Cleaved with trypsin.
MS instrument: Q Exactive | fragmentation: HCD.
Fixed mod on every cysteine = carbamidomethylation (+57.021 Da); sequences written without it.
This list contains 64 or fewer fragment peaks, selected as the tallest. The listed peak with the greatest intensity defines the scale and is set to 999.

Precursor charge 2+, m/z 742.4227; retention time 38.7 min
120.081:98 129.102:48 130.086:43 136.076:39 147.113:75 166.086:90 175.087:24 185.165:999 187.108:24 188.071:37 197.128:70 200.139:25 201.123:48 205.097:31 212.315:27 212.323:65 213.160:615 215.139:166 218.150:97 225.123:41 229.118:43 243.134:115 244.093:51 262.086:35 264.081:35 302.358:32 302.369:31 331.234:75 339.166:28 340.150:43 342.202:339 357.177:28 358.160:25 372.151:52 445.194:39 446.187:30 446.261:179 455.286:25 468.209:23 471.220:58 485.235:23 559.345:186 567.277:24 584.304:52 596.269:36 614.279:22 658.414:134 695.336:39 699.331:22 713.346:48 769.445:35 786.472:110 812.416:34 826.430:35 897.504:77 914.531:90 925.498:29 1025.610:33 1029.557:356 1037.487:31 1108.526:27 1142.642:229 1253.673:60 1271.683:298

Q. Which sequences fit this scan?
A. VIEIDQQVIDLAK
Match confidence: 0.99

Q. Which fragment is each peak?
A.
y1 147.113
y2 218.150
y3 331.234
y4 446.261
y5 559.345
y6 658.414
y7 786.472
y8 914.531
y9 1029.557
y10 1142.642
y11 1271.683
b2 213.160
b3 342.202
b4 455.286
b7 826.430
b8 925.498
y1-H2O 129.102
y1-NH3 130.086
y2-H2O 200.139
y2-NH3 201.123
y7-NH3 769.445
y8-NH3 897.504
y11-H2O 1253.673
a2 185.165
int. IE-CO 215.139
int. IE-H2O 225.123
int. ID 229.118
int. IE 243.134
int. DQ 244.093
int. EID-H2O 340.150
int. IDQ 357.177
int. EID 358.160
int. DQQ 372.151
int. DQQV 471.220
int. IDQQ 485.235